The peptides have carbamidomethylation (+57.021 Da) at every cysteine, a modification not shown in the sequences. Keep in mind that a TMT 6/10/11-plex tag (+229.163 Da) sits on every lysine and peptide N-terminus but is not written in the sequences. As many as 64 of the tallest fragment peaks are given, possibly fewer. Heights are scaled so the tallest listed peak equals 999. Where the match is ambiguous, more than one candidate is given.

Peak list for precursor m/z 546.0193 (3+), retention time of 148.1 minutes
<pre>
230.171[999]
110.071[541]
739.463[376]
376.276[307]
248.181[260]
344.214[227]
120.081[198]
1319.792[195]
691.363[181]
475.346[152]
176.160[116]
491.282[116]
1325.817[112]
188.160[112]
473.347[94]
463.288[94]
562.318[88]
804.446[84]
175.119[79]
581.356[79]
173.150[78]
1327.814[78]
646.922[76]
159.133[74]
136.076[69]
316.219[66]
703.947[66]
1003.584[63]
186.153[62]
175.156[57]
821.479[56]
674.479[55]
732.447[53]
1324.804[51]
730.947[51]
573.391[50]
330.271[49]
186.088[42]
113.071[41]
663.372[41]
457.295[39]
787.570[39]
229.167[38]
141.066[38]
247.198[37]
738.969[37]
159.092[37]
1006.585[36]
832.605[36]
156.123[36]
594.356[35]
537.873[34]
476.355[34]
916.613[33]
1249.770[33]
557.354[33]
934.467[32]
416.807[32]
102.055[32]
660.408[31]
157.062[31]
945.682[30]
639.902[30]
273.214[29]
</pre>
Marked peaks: y1+ +K = 376.28, y2+ +V = 475.35, y3+ +K = 832.61, y3++ = 416.81, y4+ +L = 945.68, y4++ = 473.35, y5++ +E = 537.87, y6++ +A = 573.39, y7++ +F = 646.92, b1+ +N = 344.21, b2+ +F = 491.28, b3+ +A = 562.32, b4+ +E = 691.36, b5+ +L = 804.45, b6++ +K = 581.36, a1+ = 316.22, a2+ = 463.29, a4+ = 663.37, immonium E = 102.06, immonium F = 120.08, intact tag = 230.17
Possible identities:
- NFAELKVK (99%)
Modifications: only the fixed ones
Chemical formula: C68[13C]12H133N14[15N]3O18
Protein match: Large ribosomal subunit protein uL30 (Rpl7, P14148)
Organism: Mus musculus

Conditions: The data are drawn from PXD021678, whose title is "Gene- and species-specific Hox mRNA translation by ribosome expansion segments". The sample comes from Mus musculus. 4xS1m aptamer RNA affinity pulldown from cryomilled lysates, RNase A elution, reduction/alkylation, trypsin digestion, C18 desalting, TMT 6plex labelling; nano-UPLC C18 180 min gradient, Orbitrap Elite data-dependent top-15 HCD. Proteolytic enzyme: trypsin. Data were collected with HCD fragmentation on LTQ Orbitrap Elite.